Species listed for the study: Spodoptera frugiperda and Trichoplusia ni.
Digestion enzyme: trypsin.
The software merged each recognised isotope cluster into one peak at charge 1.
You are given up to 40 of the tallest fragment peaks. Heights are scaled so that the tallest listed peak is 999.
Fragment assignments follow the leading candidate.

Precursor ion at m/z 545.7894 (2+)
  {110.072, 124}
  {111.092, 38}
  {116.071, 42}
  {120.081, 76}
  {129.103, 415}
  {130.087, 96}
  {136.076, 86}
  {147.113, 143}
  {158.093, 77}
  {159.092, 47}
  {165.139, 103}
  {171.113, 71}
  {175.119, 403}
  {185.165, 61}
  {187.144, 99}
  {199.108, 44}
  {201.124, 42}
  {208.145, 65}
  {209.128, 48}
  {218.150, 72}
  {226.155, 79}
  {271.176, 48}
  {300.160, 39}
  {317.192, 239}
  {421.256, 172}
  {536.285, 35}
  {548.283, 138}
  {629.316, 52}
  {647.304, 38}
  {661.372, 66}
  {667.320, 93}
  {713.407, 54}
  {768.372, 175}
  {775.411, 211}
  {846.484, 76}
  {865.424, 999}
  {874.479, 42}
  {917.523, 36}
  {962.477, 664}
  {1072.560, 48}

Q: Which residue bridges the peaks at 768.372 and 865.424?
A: The peaks are 97.052 apart, matching proline (P) with residue mass 97.053.

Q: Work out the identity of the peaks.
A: 120.081 [Imm-F], 158.093 [y1-NH3], 171.113 [internal PT-CO], 175.119 [y1], 199.108 [internal PT], 208.145 [b2-H2O], 209.128 [b2-NH3], 226.155 [b2], 421.256 [y3], 536.285 [y4], 667.320 [y5], 768.372 [y6], 865.424 [y7], 962.477 [y8]

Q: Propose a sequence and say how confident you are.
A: KPPTMDFVR - 99%

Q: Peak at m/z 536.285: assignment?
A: The signal at m/z 536.285 is annotated y4: the last 4 residues (DFVR), charge 1+.

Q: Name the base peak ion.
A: The ion y7 accounts for m/z 865.424: the last 7 residues (PTMDFVR), charge 1+.